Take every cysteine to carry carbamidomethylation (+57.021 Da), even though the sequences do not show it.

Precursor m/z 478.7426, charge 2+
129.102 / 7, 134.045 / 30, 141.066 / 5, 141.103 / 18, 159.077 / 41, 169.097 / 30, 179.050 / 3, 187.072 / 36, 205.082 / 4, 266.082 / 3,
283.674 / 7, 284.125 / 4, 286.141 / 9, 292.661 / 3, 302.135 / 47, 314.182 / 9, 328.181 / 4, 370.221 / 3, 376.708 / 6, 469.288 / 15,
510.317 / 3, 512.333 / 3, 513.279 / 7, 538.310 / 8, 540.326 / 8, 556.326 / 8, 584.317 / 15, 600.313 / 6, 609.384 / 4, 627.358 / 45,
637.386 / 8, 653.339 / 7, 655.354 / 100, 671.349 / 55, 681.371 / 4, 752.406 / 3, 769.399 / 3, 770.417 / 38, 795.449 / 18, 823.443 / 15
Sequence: DAVARAAPAD (confidence 0.99)
Calculated monoisotopic mass: 955.4723 Da | Mass error: -1.7 ppm | Explained intensity: 85% | Bond coverage: 8 of 9 | From protein: Large ribosomal subunit protein uL22 (LOC113503318, A0A7E5WJV7) | Protein's organism: Trichoplusia ni | Precursor neutral mass: 955.471 Da
Fragment matches: [(134.045, "y(1)"), (205.082, "y(2)"), (302.135, "y(3)"), (600.313, "y(6)"), (671.349, "y(7)"), (770.417, "y(8)"), (187.072, "b(2)"), (286.141, "b(3)"), (513.279, "b(5)"), (584.317, "b(6)"), (292.661, "b(6) 2+"), (655.354, "b(7)"), (328.181, "b(7) 2+"), (752.406, "b(8)"), (376.708, "b(8) 2+"), (823.443, "b(9)"), (284.125, "y(3)-H2O"), (653.339, "y(7)-H2O"), (159.077, "a(2)"), (627.358, "a(7)"), (795.449, "a(9)"), (141.103, "internal AP-CO"), (169.097, "internal AP"), (370.221, "internal ARAA")]

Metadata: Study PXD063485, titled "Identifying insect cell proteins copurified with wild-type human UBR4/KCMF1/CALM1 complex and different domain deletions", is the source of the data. Sample: Trichoplusia ni. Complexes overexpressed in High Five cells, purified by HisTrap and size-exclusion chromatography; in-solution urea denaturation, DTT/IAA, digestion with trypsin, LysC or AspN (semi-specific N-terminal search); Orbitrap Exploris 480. Sample conditions: strain: High Five cells; material: purified recombinant human UBR4/KCMF1/CALM1 complex with copurified insect proteins; extract: HisTrap affinity and size-exclusion purification. The protease here was Asp-N. Fragmentation was carried out by HCD, with Orbitrap Exploris 480 as the instrument.